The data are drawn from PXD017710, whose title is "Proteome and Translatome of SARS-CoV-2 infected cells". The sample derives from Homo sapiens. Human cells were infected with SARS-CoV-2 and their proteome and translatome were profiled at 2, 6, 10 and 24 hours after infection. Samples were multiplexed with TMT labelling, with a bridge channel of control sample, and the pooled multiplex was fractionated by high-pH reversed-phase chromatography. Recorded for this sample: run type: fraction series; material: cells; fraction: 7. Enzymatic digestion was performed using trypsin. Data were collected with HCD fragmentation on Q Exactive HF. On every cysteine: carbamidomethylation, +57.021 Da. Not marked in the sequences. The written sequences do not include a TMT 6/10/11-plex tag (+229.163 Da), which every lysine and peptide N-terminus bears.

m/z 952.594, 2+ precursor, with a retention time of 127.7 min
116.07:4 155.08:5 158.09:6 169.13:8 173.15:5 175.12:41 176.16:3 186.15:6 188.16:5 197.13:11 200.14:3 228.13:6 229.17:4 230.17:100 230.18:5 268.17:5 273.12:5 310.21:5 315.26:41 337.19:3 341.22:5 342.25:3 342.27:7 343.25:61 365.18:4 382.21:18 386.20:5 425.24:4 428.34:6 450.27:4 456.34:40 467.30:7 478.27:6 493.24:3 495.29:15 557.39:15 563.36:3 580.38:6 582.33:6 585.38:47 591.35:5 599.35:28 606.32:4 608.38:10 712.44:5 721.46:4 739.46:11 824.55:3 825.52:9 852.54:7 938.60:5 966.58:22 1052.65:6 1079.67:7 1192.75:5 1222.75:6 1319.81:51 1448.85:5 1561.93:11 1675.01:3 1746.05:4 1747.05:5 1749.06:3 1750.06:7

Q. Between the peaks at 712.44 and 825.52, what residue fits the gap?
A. It works out to 113.08, which fits leucine or isoleucine (L/I) (residue mass 113.08).

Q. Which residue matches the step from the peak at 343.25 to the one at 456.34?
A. Between the peaks lies a gap of 113.09, matching leucine or isoleucine (L/I), for which the residue mass is 113.08.

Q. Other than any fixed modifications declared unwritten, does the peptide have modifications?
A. No, there is none to report.

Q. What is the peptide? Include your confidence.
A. ILEPGLNILIPVLDR (almost certain)

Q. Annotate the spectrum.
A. {"175.12": "y1", "599.35": "y5", "712.44": "y6", "825.52": "y7", "938.60": "y8", "1052.65": "y9", "1222.75": "y11", "1319.81": "y12", "1448.85": "y13", "1561.93": "y14", "343.25": "b1", "456.34": "b2", "585.38": "b3", "739.46": "b5", "852.54": "b6", "966.58": "b7", "1079.67": "b8", "1192.75": "b9", "158.09": "y1-NH3", "273.12": "y2-NH3", "386.20": "y3-NH3", "582.33": "y5-NH3", "315.26": "a1", "428.34": "a2", "557.39": "a3", "824.55": "a6", "155.08": "internal-PG", "169.13": "internal-PV-CO", "197.13": "internal-PV", "200.14": "internal-LN-CO", "228.13": "internal-LN", "268.17": "internal-PGL", "310.21": "internal-IPV", "341.22": "internal-LNI", "382.21": "internal-PGLN", "425.24": "internal-PVLD", "495.29": "internal-PGLNI", "608.38": "internal-PGLNIL", "230.17": "tag ion"}

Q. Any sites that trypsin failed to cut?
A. Count: 0.